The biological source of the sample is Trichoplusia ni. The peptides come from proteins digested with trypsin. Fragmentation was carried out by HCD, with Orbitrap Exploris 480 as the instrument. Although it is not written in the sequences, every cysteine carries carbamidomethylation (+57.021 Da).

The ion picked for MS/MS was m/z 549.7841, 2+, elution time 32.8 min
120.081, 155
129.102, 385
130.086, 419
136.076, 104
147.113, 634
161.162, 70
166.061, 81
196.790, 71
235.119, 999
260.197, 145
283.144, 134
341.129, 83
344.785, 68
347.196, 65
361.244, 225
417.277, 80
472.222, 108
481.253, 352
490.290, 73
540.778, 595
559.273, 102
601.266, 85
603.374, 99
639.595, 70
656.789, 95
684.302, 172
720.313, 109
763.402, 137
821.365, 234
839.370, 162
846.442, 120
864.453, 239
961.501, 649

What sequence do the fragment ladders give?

Converting the precursor at m/z 549.7841 (2+) to neutral mass gives 1097.554 Da.

y series, read from the C-terminus, starting from water plus a proton (19.018):
y1 147.113: +128.095 = K
y2 260.197: +113.084 = L/I
y3 361.244: +101.047 = T
y4 490.290: +129.046 = E
y5 603.374: +113.084 = L/I
y6 763.402: +160.028 = C(+57.02)
y7 864.453: +101.051 = T
y8 961.501: +97.048 = P
From the last y ion to the intact peptide (MH+): 137.06 = H

Stepping through the b ions from the N-terminus, beginning from a proton (1.007):
b2 235.119: +234.112 = a gap consistent with A + Y, or F + S, or H + P
b 839.370: +604.251 = residues not identified by this step
Remaining mass between the last b ion and MH+ - H2O: 241.18 = a gap consistent with K + L/I

The peptide that matches is HPTCLETIK, with a calculated mass of 1097.554 Da. The mass differences alone cannot distinguish L from I.

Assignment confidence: firm, 99%
Explained peaks: 129.10 is y1-H2O, 130.09 is y1-NH3, 147.11 is y1, 235.12 is b2, 260.20 is y2, 361.24 is y3, 472.22 is internal PTCL, 481.25 is y8^2+, 490.29 is y4, 540.78 is prec-H2O^2+, 601.27 is internal PTCLE, 603.37 is y5, 720.31 is b6-H2O, 763.40 is y6, 821.37 is b7-H2O, 839.37 is b7, 846.44 is y7-H2O, 864.45 is y7, 961.50 is y8